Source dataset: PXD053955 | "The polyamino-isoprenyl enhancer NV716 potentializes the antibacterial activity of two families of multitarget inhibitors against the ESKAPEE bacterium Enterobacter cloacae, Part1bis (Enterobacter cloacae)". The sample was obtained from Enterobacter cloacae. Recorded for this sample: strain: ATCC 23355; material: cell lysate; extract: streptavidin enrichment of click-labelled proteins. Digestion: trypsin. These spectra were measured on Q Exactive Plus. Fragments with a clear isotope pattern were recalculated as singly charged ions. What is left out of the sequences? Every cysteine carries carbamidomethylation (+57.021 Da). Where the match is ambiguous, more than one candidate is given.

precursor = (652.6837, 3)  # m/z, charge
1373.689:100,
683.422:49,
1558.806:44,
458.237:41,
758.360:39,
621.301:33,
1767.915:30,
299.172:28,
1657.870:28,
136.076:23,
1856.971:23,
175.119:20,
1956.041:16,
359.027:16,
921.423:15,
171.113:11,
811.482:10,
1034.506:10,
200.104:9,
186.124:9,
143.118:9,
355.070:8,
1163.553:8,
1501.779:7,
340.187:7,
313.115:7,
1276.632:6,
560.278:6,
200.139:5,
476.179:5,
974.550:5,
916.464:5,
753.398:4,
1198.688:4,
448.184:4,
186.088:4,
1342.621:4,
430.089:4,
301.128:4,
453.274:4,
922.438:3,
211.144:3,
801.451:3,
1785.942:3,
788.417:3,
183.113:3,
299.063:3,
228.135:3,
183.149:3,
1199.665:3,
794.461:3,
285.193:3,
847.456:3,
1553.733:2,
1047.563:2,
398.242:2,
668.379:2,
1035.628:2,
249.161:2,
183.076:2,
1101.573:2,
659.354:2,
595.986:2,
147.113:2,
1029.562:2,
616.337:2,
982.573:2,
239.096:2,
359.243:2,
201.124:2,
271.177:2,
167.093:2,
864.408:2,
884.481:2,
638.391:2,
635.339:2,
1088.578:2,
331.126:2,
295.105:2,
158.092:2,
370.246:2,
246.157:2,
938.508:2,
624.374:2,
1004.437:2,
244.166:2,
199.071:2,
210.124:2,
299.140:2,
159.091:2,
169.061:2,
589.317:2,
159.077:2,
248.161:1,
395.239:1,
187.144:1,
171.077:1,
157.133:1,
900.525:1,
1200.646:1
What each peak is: 175.119 y1, 458.237 y4, 621.301 y5, 758.360 y6, 921.423 y7, 1034.506 y8, 1163.553 y9, 1276.632 y10, 1373.689 y11, 1501.779 y12, 1558.806 y13, 1657.870 y14, 1785.942 y15, 595.986 y15+++, 1856.971 y16, 171.113 b2, 299.172 b3, 398.242 b4, 1035.628 b10, 1198.688 b11, 668.379 b12++, 158.092 y1-NH3, 1767.915 y15-H2O, 143.118 a2, 271.177 a3, 370.246 a4, 1956.041 parent, 183.149 internal PL-CO, 186.124 internal GK, 200.104 internal AQ, 200.139 internal QV-CO, 211.144 internal PL, 228.135 internal QV, 285.193 internal VGK, 301.128 internal YH, 340.187 internal PLE, 453.274 internal PLEL, 616.337 internal PLELY, 753.398 internal PLELYH, 136.076 Y immonium
Best candidate: VAQVGKPLELYHYPADR 99%
Modifications: none
Calculated monoisotopic mass: 1955.0265 Da
Precursor error: +1.4 ppm
Explained intensity: 72%
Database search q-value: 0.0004
Precursor neutral mass: 1955.029 Da
Order not fixed by the main ion series: P14-D16